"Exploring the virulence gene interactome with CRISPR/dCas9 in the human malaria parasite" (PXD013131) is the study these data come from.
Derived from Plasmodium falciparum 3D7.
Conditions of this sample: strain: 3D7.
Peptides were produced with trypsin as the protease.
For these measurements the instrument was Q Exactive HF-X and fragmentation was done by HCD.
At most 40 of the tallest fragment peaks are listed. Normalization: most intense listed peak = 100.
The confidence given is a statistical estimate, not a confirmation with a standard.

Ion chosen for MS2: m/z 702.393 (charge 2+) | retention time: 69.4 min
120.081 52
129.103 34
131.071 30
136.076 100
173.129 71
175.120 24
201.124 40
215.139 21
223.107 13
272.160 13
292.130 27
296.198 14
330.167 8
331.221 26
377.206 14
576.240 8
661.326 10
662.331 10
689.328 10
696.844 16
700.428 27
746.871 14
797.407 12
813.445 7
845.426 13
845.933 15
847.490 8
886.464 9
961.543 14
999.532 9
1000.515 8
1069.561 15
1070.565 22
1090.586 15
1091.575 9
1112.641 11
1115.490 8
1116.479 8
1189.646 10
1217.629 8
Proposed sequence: LTVENFPIITEK, 0.99
Monoisotopic mass: 1402.7708 Da
Bond coverage: 6 of 11
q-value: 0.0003
Protein's organism: Plasmodium falciparum
Ion assignments: 120.081 Imm-F | 129.103 y(1)-H2O | 215.139 b(2) | 296.198 b(3)-H2O | 330.167 TVE internal | 377.206 y(3) | 700.428 y(6) | 847.490 y(7) | 961.543 y(8) | 1090.586 y(9) | 1189.646 y(10)